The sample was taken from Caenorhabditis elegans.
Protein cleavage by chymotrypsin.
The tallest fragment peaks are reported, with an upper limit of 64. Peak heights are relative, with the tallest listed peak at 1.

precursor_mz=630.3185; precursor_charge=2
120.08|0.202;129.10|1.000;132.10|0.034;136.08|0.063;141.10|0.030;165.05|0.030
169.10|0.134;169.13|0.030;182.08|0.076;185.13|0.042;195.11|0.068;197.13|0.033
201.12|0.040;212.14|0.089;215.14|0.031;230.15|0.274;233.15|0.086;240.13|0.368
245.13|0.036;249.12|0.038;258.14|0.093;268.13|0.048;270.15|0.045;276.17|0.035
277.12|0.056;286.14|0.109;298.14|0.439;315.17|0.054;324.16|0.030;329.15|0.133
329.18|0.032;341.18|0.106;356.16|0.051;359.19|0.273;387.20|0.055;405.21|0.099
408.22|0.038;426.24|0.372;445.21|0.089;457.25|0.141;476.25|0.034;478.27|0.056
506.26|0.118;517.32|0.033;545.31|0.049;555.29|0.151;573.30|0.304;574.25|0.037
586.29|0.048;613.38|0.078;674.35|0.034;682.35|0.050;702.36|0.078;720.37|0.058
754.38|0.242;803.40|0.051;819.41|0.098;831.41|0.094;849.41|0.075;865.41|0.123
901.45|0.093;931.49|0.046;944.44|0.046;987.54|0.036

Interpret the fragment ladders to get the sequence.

The precursor, m/z 630.3185 with charge state 2+, has neutral mass 1258.622 Da.

y ladder, read from the C-terminal end, beginning with water plus a proton (19.018):
y1 182.08: +163.06 = Y
y2 329.15: +147.07 = F
y3 457.25: +128.10 = K
y4 586.29: +129.04 = E
y6 754.38: +168.09 = a mass that would fit A + P
y7 901.45: +147.07 = F
Difference between MH+ and the last y ion: 358.18 = unidentified residues

b ladder, read from the N-terminal end, beginning with a proton (1.007):
b2 230.15: +229.14 = a mass that would fit K + T
b3 359.19: +129.04 = E
b4 506.26: +147.07 = F
b6 674.35: +168.09 = a mass that would fit A + P
b7 803.40: +129.05 = E
b8 931.49: +128.09 = K
Going from the last b ion to the whole peptide (MH+ minus water): 310.13 = a mass that would fit F + Y

What the steps support is [229.14 Da]EF[168.09 Da]EKFY; they leave the rest open.

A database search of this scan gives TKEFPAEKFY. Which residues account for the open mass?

TK accounts for the 229.14 gap (calc. 229.143).
PA accounts for the 168.09 gap (calc. 168.090).
The whole peptide comes to 1258.623 Da, against 1258.622 measured.

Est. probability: 0.99
Identified fragments: 120.08 = imm F, 136.08 = imm Y, 182.08 = y1, 212.14 = b2-H2O, 230.15 = b2, 298.14 = int PAE, 329.15 = y2, 329.18 = int AEK, 341.18 = b3-H2O, 359.19 = b3, 387.20 = int KEF-H2O, 405.21 = int KEF, 426.24 = int PAEK, 445.21 = int EFPA, 457.25 = y3, 476.25 = int AEKF, 478.27 = a4, 506.26 = b4, 573.30 = int PAEKF, 586.29 = y4, 674.35 = b6, 754.38 = y6, 803.40 = b7, 901.45 = y7, 931.49 = b8